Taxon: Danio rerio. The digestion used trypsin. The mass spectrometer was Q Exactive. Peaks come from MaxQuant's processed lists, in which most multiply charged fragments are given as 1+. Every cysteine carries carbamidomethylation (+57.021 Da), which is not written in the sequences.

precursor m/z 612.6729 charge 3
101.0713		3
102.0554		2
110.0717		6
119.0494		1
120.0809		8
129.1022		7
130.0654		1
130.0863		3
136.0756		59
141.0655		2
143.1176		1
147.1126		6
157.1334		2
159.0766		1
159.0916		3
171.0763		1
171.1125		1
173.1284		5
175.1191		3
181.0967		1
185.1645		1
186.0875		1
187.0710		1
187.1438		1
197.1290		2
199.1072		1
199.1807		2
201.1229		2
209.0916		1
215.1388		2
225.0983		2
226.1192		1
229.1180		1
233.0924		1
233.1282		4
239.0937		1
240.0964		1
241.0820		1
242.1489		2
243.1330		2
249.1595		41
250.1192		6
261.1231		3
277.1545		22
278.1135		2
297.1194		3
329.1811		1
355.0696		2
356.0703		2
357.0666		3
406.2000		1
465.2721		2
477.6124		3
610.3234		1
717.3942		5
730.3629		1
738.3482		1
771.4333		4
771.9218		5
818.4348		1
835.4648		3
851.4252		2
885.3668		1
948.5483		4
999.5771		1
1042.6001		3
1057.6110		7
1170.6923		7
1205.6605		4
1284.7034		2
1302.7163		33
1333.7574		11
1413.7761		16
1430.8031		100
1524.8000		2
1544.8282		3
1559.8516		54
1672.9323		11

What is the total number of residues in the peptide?
14 residues in total.

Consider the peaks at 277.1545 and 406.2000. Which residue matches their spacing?
Gap 129.0455: glutamate (E), residue mass 129.0426.

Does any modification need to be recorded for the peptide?
Negative.

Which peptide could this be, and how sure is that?
YLEPYLQEVIRERK - very strong, 99%

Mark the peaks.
{"147.11": "y1", "1057.61": "y8", "1170.69": "y9", "1333.76": "y10", "1430.80": "y11", "1559.85": "y12", "1672.93": "y13", "277.15": "b2", "406.20": "b3", "129.10": "y1-H2O", "130.09": "y1-NH3", "1413.78": "y11-NH3", "771.92": "y12-NH3++", "249.16": "a2", "201.12": "int(EV-CO)", "215.14": "int(LE-CO)", "229.12": "int(EV)", "233.13": "int(PY-CO)", "242.15": "int(LQ)", "243.13": "int(LE)", "261.12": "int(PY)", "101.07": "imm Q", "102.06": "imm E", "136.08": "imm Y"}

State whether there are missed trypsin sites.
2, C-terminal to R11 and R13.

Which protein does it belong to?
Cytochrome b-c1 complex subunit 7 (uqcrb, Q4VBV1), residues 90 to 103.